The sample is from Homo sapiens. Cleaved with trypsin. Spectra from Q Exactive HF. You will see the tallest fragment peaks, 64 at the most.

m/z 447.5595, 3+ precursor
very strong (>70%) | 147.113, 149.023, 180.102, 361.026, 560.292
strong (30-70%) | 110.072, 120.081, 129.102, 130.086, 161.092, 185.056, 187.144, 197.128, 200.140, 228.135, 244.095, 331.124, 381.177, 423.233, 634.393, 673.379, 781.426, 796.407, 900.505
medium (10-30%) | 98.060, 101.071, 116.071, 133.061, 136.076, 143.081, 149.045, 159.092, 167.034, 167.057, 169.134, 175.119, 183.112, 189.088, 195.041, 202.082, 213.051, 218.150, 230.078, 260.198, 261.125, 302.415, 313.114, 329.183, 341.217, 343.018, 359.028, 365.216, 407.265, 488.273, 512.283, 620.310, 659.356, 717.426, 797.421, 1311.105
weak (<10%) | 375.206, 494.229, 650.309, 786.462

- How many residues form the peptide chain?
  A total of 11 residues.

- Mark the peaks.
  147.11 [y1 +K], 218.15 [y2 +A], 365.22 [y3 +F], 183.11 [y3++], 512.28 [y4 +F], 659.36 [y5 +F], 796.41 [y6 +H], 620.31 [y10++], 189.09 [b2 +TS], 129.10 [y1-H2O], 130.09 [y1-NH3], 200.14 [y2-H2O], 161.09 [a2], 313.11 [internal SDQ-H2O], 331.12 [internal SDQ], 101.07 [Q immonium], 110.07 [H immonium], 120.08 [F immonium]

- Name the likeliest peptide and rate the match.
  {"TSDQIHFFFAK": 0.99}

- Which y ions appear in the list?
  y1, y2, y3, y4, y5, y6 and y10.

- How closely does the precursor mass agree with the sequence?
  +0.4 ppm, based on a calculated m/z of 447.5593.

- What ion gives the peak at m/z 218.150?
  mz=218.150; ion=y2; description=the last 2 residues (AK), charge 1+